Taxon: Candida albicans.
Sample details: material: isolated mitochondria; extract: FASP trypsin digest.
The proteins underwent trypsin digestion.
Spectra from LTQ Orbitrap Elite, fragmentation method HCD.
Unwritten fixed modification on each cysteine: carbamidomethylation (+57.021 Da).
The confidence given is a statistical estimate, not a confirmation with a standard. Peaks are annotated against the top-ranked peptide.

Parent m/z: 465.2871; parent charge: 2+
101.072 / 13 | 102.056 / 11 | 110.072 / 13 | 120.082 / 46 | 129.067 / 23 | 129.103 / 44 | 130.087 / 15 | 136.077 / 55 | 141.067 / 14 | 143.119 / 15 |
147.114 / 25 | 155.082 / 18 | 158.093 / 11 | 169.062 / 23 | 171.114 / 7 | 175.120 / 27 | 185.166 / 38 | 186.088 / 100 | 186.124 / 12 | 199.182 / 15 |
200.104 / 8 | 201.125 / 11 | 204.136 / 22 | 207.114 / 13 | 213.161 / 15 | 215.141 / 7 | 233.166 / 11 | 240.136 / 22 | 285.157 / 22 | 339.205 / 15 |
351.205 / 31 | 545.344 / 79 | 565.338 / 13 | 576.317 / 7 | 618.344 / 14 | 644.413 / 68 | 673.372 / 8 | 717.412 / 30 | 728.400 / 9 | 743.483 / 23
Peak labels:
mz,ion
175.120,y1
545.344,y5
644.413,y6
743.483,y7
186.088,b2
285.157,b3
169.062,b2-NH3
158.093,a2
Peptide: ANVVGSLIR via the M+1 peak
Est. probability: 0.80
Measured neutral mass: 928.560 Da (M+1 peak)
Another precursor seems to contribute: AGAYTIFGK, charge 2, m/z 464.25; its peaks: b2 129.067, y1 147.114, b3 200.104, y2 204.136, y3 351.205, y5 565.338, y6 728.400